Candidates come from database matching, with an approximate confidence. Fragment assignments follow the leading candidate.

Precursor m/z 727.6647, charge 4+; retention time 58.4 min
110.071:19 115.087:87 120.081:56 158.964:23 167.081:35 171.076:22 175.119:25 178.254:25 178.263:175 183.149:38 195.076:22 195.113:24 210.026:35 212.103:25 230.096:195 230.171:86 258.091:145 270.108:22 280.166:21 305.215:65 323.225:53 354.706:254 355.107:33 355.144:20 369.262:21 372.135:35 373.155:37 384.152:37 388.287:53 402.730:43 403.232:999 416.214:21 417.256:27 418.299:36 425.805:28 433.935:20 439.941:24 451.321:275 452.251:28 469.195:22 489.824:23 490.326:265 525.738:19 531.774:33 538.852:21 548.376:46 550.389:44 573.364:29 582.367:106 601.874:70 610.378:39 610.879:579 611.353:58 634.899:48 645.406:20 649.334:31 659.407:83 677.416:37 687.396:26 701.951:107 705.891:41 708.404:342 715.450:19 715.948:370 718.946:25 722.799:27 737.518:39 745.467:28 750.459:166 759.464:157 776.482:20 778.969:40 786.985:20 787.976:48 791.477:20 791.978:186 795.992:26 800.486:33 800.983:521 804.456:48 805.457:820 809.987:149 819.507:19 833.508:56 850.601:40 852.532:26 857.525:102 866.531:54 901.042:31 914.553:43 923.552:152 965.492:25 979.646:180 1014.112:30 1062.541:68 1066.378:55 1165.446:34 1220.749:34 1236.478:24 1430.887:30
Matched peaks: 451.321: y1 | 611.353: y2 | 708.404: y3 | 354.706: y3(2+) | 805.457: y4 | 403.232: y4(2+) | 965.492: y5 | 1062.541: y6 | 531.774: y6(2+) | 737.518: b1 | 369.262: b1(2+) | 850.601: b2 | 425.805: b2(2+) | 979.646: b3 | 490.326: b3(2+) | 538.852: b4(2+) | 582.367: b5(2+) | 1220.749: b6 | 610.879: b6(2+) | 659.407: b7(2+) | 1430.887: b8 | 715.948: b8(2+) | 759.464: b9(2+) | 809.987: b10(2+) | 866.531: b11(2+) | 923.552: b12(2+) | 573.364: b5-H2O(2+) | 601.874: b6-H2O(2+) | 750.459: b9-H2O(2+) | 800.983: b10-H2O(2+) | 857.525: b11-H2O(2+) | 914.553: b12-H2O(2+) | 195.113: PP internal | 212.103: NP internal | 230.096: PC[Carbamidomethyl]-CO internal | 258.091: PC[Carbamidomethyl] internal | 355.144: PC[Carbamidomethyl]P internal | 372.135: NPC[Carbamidomethyl] internal | 416.214: STIN internal | 452.251: PSGPI internal | 305.215: intact tag
Rank 1: [TMTpro]-K[TMTpro]LEPSGPISTINPC[Carbamidomethyl]PPC[Carbamidomethyl]K[TMTpro]
Confidence in the match: near certain
PTMs: a TMTpro tag on the N-terminus, a TMTpro tag on K1, carbamidomethylation on C14, carbamidomethylation on C17 and a TMTpro tag on K18 | Elemental formula: C110[13C]21H218N26[15N]6O36S2 | Theoretical neutral mass: 2906.6180 Da | Mass error: +4.0 ppm | Intensity explained: 74% | Cleavages seen: 17 of 17 | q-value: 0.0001 | Precursor neutral mass: 2906.630 Da | Stretches of unproven order: none

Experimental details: Sample species: Mus musculus. Conditions of this sample: material: heart. The protein sample was treated with trypsin for digestion. Tandem mass spectra were obtained on Orbitrap Fusion Lumos by means of HCD fragmentation.